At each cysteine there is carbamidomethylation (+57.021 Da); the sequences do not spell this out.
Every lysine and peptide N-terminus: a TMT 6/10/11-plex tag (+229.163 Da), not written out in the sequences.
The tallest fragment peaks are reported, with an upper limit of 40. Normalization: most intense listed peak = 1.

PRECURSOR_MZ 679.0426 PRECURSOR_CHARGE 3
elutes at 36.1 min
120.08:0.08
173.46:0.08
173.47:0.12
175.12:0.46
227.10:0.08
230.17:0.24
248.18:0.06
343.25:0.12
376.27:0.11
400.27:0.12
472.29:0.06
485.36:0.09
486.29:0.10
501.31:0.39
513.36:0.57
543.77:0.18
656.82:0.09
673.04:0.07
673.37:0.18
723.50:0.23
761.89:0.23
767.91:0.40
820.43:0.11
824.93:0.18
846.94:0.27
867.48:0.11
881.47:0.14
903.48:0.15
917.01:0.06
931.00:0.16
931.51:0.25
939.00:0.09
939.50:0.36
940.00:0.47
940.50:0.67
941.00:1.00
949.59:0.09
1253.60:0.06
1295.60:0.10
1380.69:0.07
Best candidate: no confident match
Neutral mass: 2034.106 Da

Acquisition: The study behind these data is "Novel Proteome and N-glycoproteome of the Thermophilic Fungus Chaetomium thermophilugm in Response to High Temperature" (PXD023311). The sample material stems from Thermochaetoides thermophila. Proteolysis was carried out with trypsin. Instrument: Q Exactive Plus; fragmentation: HCD.